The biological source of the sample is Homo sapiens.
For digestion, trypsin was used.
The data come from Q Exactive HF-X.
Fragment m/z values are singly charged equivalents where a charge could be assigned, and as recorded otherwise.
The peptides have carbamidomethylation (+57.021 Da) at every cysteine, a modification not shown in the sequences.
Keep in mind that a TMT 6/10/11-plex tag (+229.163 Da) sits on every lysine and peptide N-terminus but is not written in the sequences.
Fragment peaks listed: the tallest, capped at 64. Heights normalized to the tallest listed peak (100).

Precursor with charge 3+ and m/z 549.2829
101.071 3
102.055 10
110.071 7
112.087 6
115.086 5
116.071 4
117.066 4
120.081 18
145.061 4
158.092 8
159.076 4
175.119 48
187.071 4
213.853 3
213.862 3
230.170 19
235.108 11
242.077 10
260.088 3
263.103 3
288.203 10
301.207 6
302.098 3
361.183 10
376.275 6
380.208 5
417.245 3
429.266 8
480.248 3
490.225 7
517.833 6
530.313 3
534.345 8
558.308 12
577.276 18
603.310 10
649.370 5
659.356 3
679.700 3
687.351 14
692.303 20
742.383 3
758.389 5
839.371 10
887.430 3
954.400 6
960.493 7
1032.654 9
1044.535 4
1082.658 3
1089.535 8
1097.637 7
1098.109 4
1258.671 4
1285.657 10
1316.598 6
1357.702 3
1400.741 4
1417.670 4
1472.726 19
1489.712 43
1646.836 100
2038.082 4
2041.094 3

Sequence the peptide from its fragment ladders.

Precursor m/z = 549.2829, charge = 3+, neutral mass = 1644.827 Da.

Reading the y ions from the C-terminus, with water plus a proton (19.018) as the start:
y1 175.119: +156.101 = R
y 361.183: +186.064 = maybe W, or A + D, or E + G; order not shown
y 490.225: +129.042 = E
y 603.310: +113.085 = L/I
Delta mass, final y ion to intact peptide (MH+): 1042.52 = an unresolved gap

b series, read from the N-terminus, beginning at a proton (1.007):
b1 301.207: +300.200 = A with the terminal +229.16
b2 429.266: +128.059 = Q
b3 558.308: +129.042 = E
b4 687.351: +129.043 = E
b5 758.389: +71.038 = A
b6 887.430: +129.041 = E
b 1285.657: +398.227 = an unresolved gap
From the end of the b ladder to the whole peptide (MH+, less water): 342.17 = maybe R + W; order not shown

Joining the ladders at b 887.430 and y 603.310: 156.10 = R

Combined: AQEEAERLE(186.064 Da)R. These steps give only the mass of each gap. Each L may be isoleucine.

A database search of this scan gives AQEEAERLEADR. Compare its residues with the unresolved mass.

AD weighs 186.064, for the gap of 186.064.
Total: 1644.827 Da calculated, 1644.827 Da from the precursor.

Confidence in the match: firm
Peak assignments: 101.071 -> imm. Q; 102.055 -> imm. E; 112.087 -> imm. R-NH3; 158.092 -> y1-NH3+; 175.119 -> y1+; 230.170 -> tag ion; 301.207 -> b1+; 361.183 -> y3+; 380.208 -> y6++; 429.266 -> b2+; 480.248 -> y8++; 490.225 -> y4+; 530.313 -> a3+; 558.308 -> b3+; 603.310 -> y5+; 659.356 -> a4+; 687.351 -> b4+; 742.383 -> y6-NH3+; 758.389 -> b5+; 887.430 -> b6+; 1285.657 -> b9+